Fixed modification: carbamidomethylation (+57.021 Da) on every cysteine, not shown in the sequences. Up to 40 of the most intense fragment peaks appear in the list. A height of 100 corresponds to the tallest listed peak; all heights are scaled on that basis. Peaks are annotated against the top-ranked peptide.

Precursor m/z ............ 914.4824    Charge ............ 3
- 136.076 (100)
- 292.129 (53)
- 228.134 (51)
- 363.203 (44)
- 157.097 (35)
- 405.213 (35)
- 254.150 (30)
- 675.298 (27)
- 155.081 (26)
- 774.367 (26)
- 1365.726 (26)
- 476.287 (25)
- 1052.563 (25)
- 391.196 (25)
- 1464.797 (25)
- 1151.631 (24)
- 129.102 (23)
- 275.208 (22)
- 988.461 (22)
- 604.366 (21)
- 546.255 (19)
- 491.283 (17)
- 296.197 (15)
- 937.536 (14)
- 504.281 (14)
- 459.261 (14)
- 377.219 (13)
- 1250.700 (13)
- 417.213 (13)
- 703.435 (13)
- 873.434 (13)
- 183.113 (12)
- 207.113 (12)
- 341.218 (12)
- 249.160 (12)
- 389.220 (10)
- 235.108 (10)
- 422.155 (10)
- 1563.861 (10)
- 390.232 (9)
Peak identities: 275.208 y2+ +KK, 390.232 y3+ +D, 491.283 y4+ +T, 604.366 y5+ +L, 703.435 y6+ +V, 937.536 y8+ +AY, 1052.563 y9+ +D, 1151.631 y10+ +V, 1250.700 y11+ +V, 1365.726 y12+ +D, 1464.797 y13+ +V, 1563.861 y14+ +V, 157.097 b2+ +VG, 228.134 b3+ +A, 391.196 b4+ +Y, 504.281 b5+ +L, 129.102 a2+, 363.203 a4+, 476.287 a5+, 155.081 int(PG), 207.113 int(AY-CO), 235.108 int(AY), 254.150 int(PGV), 292.129 int(GAY), 405.213 int(GAYL), 417.213 int(PGVY), 422.155 int(YEE), 546.255 int(PGVYE), 675.298 int(PGVYEE), 136.076 immonium Y
Assignment: VGAYLPGVYEEVVDVVDAYVLTDKK
Estimated probability: 0.99
Also possible: none in contention
Modified residues: none
Calculated mass: 2740.4211 Da
Share of listed intensity explained: 84%
Backbone bonds with an ion: 16 of 24
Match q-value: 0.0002
Protein: Major vault protein (MVP, Q5ZMI4)
Location: 199-223
Protein's organism: Gallus gallus

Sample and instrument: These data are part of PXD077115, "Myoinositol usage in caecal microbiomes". Taxon: Gallus gallus. Sample details: material: enrichment culture cell pellet from caecal digesta; treatment: 13C-labelled myo-inositol, 1 mM; dose: 1 mM; time: 8 hour incubation; medium: anaerobic minimal medium, 39 °C. The protein sample was treated with trypsin for digestion. Fragmentation by HCD; spectra measured on Q Exactive HF.